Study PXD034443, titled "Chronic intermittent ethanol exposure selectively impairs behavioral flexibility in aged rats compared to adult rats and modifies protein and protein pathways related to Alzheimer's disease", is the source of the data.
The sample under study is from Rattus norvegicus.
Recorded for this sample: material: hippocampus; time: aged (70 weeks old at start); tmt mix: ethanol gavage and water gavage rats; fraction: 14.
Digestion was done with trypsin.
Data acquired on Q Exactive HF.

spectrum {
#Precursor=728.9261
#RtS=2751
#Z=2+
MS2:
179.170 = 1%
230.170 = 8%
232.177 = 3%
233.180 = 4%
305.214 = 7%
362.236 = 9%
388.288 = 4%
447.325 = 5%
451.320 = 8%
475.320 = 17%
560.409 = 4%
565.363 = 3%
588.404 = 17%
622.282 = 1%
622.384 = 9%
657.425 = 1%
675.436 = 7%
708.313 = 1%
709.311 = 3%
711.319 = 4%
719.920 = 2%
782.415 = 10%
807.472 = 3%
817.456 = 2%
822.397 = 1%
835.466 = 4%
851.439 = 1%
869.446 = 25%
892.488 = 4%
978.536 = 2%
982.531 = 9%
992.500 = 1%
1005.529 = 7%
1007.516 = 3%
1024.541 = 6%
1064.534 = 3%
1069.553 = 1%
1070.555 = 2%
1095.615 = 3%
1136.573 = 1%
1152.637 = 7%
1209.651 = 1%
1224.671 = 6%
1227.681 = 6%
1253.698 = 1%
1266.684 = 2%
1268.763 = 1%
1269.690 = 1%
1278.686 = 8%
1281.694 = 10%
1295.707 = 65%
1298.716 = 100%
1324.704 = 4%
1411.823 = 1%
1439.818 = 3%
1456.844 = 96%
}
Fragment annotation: 305.214 (tag ion), 362.236 (b(1)), 447.325 (a(2)), 451.320 (y(1)), 475.320 (b(2)), 560.409 (a(3)), 565.363 (y(2)), 588.404 (b(3)), 622.384 (y(3)), 657.425 (b(4)-H2O), 675.436 (b(4)), 719.920 (prec-H2O²⁺), 782.415 (y(4)), 807.472 (a(5)), 817.456 (b(5)-H2O), 835.466 (b(5)), 851.439 (y(5)-H2O), 869.446 (y(5)), 892.488 (b(6)), 982.531 (y(6)), 1095.615 (y(7)), 1456.844 (prec)
Hits:
1. [TMTpro]-GLISC[Carbamidomethyl]GNK[TMTpro] - 99%
PTMs: a TMTpro tag on the N-terminus, carbamidomethylation on C5 and a TMTpro tag on K8; Formula: C50[13C]14H111N13[15N]4O18S; Cleavages seen: 7 of 7